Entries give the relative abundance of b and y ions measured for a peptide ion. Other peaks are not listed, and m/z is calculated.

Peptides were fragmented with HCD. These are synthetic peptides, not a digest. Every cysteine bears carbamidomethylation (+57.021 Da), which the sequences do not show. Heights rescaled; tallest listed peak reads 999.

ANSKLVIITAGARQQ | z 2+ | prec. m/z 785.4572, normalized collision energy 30
147.076 182 y1
186.087 120 b2
273.119 116 b3
401.214 135 b4
431.236 34 y3
479.277 34 y9++
502.273 53 y4
514.298 589 b5
559.295 306 y5
613.367 390 b6
630.332 300 y6
649.401 39 y12++
726.451 231 b7
731.379 637 y7
839.535 76 b8
844.464 907 y8
940.583 57 b9
957.548 999 y9
1056.616 822 y10
1169.700 445 y11
1384.827 35 y13

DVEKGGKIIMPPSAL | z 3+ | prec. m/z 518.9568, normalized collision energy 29
132.102 999 y1
203.139 221 y2
215.103 211 b2
344.145 41 b3
472.240 17 b4
484.277 111 y5
536.297 114 b10++
584.823 78 b11++
670.884 228 y13++
676.866 159 b13++
712.384 247 b14++
714.378 28 b7
1071.587 63 b10

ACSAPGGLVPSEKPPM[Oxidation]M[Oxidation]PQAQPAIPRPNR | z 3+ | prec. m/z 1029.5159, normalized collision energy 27
175.119 49 y1
232.075 159 b2
319.107 154 b3
390.144 77 b4
460.775 77 y8++
672.878 46 y12++
714.324 76 b8
813.392 170 b9
916.967 256 y16++
981.014 61 y17++
1019.973 91 b20++
1137.578 999 y20++
1187.112 203 y21++
1272.165 106 y23++
1300.675 124 y24++
1349.202 997 y25++
1428.236 83 y27++

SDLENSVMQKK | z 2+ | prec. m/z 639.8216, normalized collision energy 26
147.113 149 y1
203.066 67 b2
275.208 176 y2
316.150 153 b3
403.266 36 y3
445.193 140 b4
482.250 185 y8++
534.307 200 y4
538.792 999 y9++
559.236 36 b5
596.306 174 y10++
633.375 85 y5
720.407 235 y6
834.450 478 y7
963.493 420 y8
1076.577 36 y9

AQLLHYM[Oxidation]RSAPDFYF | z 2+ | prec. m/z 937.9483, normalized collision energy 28
166.086 42 y1
200.103 586 b2
313.187 755 b3
329.150 156 y2
426.271 131 b4
476.218 39 y3
558.785 31 b9++
563.330 321 b5
594.303 198 b10++
688.298 495 y5
700.343 999 b12++
725.316 345 y11++
726.393 152 b6
759.335 53 y6
773.877 894 b13++
781.858 139 y12++
838.401 164 y13++
855.409 696 b14++
873.429 53 b7
902.430 37 y14++
1002.468 95 y8
1029.530 41 b8
1116.562 61 b9
1149.503 116 y9
1187.599 463 b10
1312.567 266 y10
1399.679 72 b12
1449.626 271 y11
1546.747 30 b13
1562.710 80 y12
1675.794 34 y13

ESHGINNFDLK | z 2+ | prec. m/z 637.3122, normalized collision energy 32
147.113 579 y1
217.082 22 b2
260.197 999 y2
354.141 212 b3
375.224 182 y3
376.670 18 b7++
411.162 246 b4
507.717 42 b9++
522.292 87 y4
524.246 144 b5
529.275 993 y9++
572.791 198 y10++
636.335 98 y5
638.289 72 b6
750.378 315 y6
752.332 112 b7
863.462 195 y7
899.401 45 b8
920.484 903 y8
1014.428 362 b9
1057.542 71 y9
1127.512 71 b10

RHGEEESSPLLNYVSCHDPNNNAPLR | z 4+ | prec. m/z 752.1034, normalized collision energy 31
175.119 163 y1
240.619 87 b4++
294.167 83 b2
305.141 127 b5++
337.149 37 b9+++
351.189 35 b3
369.662 355 b6++
385.256 342 y3
413.178 208 b7++
448.241 65 y8++
456.293 155 y4
456.694 315 b8++
480.231 162 b4
505.220 288 b9++
561.762 405 b10++
570.336 96 y5
574.284 236 y10++
618.304 207 b11++
654.299 133 y11++
666.327 44 y17+++
675.326 164 b12++
684.379 100 y6
697.815 392 y12++
698.678 181 y18+++
738.317 264 b6
747.349 595 y13++
756.857 118 b13++
798.422 65 y7
825.349 197 b7
828.881 461 y14++
885.902 668 y15++
895.474 999 y8
912.381 786 b8
942.445 465 y16++
998.987 147 y17++
1010.501 236 y9
1047.513 269 y18++
1122.517 375 b10
1147.560 135 y10
1235.601 88 b11
1349.644 59 b12
1394.623 190 y12

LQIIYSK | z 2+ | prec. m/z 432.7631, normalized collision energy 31
147.113 331 y1
234.145 529 y2
242.150 729 b2
355.234 91 b3
397.208 738 y3
510.292 382 y4
623.376 999 y5
718.413 36 b6
751.435 273 y6

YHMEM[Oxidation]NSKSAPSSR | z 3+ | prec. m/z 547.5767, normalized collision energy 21
175.119 12 y1
301.130 405 b2
432.170 48 b3
446.236 93 y4
519.213 29 b8++
540.759 28 y10++
561.213 21 b4
598.247 66 b10++
604.305 148 y6
605.280 149 y11++
670.800 999 y12++
909.323 21 b7
1037.418 19 b8

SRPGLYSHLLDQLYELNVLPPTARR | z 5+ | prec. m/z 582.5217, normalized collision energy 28
175.119 44 y1
349.209 402 y6++
405.751 362 y7++
449.730 35 b8++
455.285 206 y8++
456.574 43 b12+++
476.937 43 y12+++
506.272 39 b9++
512.307 814 y9++
562.814 80 b10++
568.849 511 y10++
600.358 37 y5
620.328 250 b11++
629.332 129 b16+++
633.370 609 y11++
684.357 999 b12++
697.410 123 y6
714.902 376 y12++
740.899 881 b13++
822.431 192 b14++
886.952 319 b15++
943.494 43 b16++

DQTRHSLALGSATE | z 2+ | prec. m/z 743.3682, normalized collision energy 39
148.060 448 y1
244.093 74 b2
249.108 496 y2
320.145 17 y3
419.712 513 b7++
455.230 999 b8++
501.242 203 b4
511.773 123 b9++
540.283 184 b10++
577.283 24 y6
583.799 45 b11++
638.300 121 b5
725.333 151 b6
838.417 168 b7
909.454 412 b8
1022.538 82 b9
1079.559 66 b10
1166.591 49 b11
1237.628 23 b12

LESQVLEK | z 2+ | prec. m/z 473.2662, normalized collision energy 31
147.113 195 y1
243.134 366 b2
276.155 104 y2
330.166 21 b3
352.203 21 y6++
389.239 176 y3
458.225 34 b4
488.308 86 y4
557.293 62 b5
616.366 51 y5
703.398 999 y6
799.420 28 b7
832.441 400 y7

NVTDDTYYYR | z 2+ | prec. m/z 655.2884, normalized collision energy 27
175.119 27 y1
214.119 264 b2
315.166 51 b3
338.182 39 y2
383.182 1 y5++
430.193 6 b4
501.246 65 y3
545.220 6 b5
548.733 13 y8++
598.267 5 y9++
664.309 71 y4
765.357 126 y5
809.331 2 b7
880.384 126 y6
972.395 1 b8
995.411 227 y7
1096.458 999 y8
1195.527 8 y9